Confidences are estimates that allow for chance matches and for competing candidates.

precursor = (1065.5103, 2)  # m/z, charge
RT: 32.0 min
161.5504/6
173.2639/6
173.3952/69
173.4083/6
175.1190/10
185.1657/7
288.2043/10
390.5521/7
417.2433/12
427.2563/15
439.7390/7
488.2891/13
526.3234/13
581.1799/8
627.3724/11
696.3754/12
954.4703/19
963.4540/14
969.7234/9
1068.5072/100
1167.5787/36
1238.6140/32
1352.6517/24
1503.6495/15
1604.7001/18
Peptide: LVVDVTC(triox)NAVNEEHAAELR, probability 90%
Calculated monoisotopic mass: 2129.0059 Da
Error: +0.1 ppm
Source protein: NAD-dependent malic enzyme (FEAC_08740, A0A0D8FVY8)
Position in protein: 49-67
Precursor neutral mass: 2129.006 Da
Residues the ladder does not order: L1-D4, H14-A15
Peak assignments:
- y1 +R, 175.12
- y2 +L, 288.20
- y3 +E, 417.24
- y4 +A, 488.29
- y6 +HA, 696.38
- y8 +EE, 954.47
- y9 +N, 1068.51
- y10 +V, 1167.58
- y11 +A, 1238.61
- y12 +N, 1352.65
- y13 +C(triox), 1503.65
- y14 +T, 1604.70
- b4, 427.26
- b5 +V, 526.32
- b6 +T, 627.37
- b9 +C(triox)NA, 963.45
- a2, 185.17

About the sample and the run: Organism: Ferrimicrobium acidiphilum DSM 19497. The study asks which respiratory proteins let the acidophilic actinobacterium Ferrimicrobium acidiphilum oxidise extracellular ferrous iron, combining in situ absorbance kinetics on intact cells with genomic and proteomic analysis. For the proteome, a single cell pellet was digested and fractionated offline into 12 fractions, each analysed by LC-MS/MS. Proteins were subjected to digestion with trypsin. Peptides were fragmented with HCD and the spectra were recorded on Orbitrap Fusion.